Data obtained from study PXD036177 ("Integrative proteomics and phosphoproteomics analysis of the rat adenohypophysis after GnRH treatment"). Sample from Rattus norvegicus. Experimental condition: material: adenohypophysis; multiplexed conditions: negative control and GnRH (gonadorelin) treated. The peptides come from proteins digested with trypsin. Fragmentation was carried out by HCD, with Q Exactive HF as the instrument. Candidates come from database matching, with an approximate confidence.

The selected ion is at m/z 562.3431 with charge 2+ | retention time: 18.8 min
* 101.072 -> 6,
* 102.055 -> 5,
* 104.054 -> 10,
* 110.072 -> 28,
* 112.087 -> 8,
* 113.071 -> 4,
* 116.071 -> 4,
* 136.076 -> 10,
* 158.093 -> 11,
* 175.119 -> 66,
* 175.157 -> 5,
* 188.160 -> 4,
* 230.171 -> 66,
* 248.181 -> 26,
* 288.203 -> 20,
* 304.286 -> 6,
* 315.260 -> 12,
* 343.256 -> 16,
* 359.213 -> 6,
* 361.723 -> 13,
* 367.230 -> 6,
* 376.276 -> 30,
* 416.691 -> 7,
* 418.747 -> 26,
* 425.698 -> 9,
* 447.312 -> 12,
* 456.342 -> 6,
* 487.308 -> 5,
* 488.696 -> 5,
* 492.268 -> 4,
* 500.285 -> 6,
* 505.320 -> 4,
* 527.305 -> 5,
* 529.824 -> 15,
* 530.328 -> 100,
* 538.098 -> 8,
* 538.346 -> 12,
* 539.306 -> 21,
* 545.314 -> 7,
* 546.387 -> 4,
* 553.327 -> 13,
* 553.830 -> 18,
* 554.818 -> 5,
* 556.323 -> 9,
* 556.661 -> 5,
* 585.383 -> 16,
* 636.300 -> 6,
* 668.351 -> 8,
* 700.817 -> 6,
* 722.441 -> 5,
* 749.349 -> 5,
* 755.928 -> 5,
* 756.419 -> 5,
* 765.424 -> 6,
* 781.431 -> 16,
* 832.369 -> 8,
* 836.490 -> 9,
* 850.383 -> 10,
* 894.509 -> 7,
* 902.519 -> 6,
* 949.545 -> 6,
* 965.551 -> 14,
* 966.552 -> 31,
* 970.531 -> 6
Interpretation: (tmt)-IIEHNIR
Estimated probability: 0.98
Close rivals: -
Mods: a TMT 6/10/11-plex tag on the N-terminus; Explained intensity: 44%; Cleavages seen: 6 of 6; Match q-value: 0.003; Order not shown by the fragments: none
Peak assignments:
imm(E): 102.055
imm(H): 110.072
imm(R-NH3): 112.087
y1-NH3: 158.093
y1: 175.119
intact tag: 230.171
y2: 288.203
a1: 315.260
b1: 343.256
b4++: 361.723
b5++: 418.747
b2: 456.342
y4: 539.306
precursor-NH3++: 553.830
b3: 585.383
y5: 668.351
b4: 722.441
y6: 781.431
b5: 836.490